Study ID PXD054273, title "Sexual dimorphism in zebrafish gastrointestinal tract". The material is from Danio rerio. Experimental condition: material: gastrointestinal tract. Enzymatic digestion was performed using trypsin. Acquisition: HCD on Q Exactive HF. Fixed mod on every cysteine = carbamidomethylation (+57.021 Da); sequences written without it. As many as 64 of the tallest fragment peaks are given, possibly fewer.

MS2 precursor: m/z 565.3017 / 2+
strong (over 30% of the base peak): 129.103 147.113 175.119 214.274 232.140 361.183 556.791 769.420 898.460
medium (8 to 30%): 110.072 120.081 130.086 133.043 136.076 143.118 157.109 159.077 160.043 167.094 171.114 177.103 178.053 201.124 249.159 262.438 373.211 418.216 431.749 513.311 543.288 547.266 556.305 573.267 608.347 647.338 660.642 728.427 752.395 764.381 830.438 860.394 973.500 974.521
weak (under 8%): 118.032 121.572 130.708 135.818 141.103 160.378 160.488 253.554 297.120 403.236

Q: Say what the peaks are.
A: 157.11 is y1-H2O, 175.12 is y1, 232.14 is y2, 361.18 is y3, 556.31 is precursor-H2O^2, 556.79 is precursor-NH3^2, 573.27 is y5, 752.40 is b7-NH3, 769.42 is b7, 898.46 is b8, 973.50 is y9

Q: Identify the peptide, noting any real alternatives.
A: RLTSVPDEGR, almost certain

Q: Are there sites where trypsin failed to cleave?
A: Yes, 1: after R1.

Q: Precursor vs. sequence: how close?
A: Theory gives m/z 565.3016; the error is then +0.1 ppm.

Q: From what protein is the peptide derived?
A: Apolipoprotein Bb, tandem duplicate 1 isoform X1 (apobb.1, A0A8M2B7H0), residues 513 to 522.